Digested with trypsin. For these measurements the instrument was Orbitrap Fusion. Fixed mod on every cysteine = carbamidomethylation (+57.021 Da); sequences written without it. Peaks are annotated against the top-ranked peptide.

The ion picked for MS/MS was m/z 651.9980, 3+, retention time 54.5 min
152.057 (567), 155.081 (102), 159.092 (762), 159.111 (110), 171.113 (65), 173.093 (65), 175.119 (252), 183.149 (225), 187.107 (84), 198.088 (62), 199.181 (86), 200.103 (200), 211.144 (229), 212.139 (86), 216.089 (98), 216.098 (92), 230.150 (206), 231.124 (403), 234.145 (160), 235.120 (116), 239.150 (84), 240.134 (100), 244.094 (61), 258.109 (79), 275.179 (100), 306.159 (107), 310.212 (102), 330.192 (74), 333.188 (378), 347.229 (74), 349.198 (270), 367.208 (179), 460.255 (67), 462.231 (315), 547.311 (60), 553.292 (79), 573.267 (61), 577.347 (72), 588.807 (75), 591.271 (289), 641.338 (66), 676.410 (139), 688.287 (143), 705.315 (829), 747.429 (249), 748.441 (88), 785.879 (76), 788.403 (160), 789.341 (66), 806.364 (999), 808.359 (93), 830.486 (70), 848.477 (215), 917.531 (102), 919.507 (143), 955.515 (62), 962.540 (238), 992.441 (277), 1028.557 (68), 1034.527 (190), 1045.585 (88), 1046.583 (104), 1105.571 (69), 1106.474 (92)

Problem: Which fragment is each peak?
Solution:
155.081 → internal-AT-H2O
159.092 → immonium W
171.113 → internal-VA
173.093 → internal-AT
175.119 → y1
183.149 → internal-PI-CO
198.088 → internal-TN-H2O
211.144 → internal-PI
212.139 → b2-H2O
216.098 → internal-TN
230.150 → b2
235.120 → internal-HP
244.094 → internal-NE
310.212 → internal-PIV
333.188 → y3
349.198 → b3-H2O
367.208 → b3
462.231 → y4
573.267 → y5-H2O
577.347 → b5
591.271 → y5
676.410 → b6
688.287 → y6-NH3
705.315 → y6
785.879 → y14-NH3(2+)
789.341 → y7-NH3
806.364 → y7
830.486 → b8-H2O
962.540 → b9
992.441 → y8
1106.474 → y9

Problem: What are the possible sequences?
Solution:
1) TKHPIVATNWTNEEGTR [0.99]
Probable co-eluting peptide: KQQGITVAELSK, 2+, precursor 651.37. Ions: y2 234.145, y3 347.229, y5 547.311, y7 747.429, y9 917.531, b9 955.515, y10 1045.585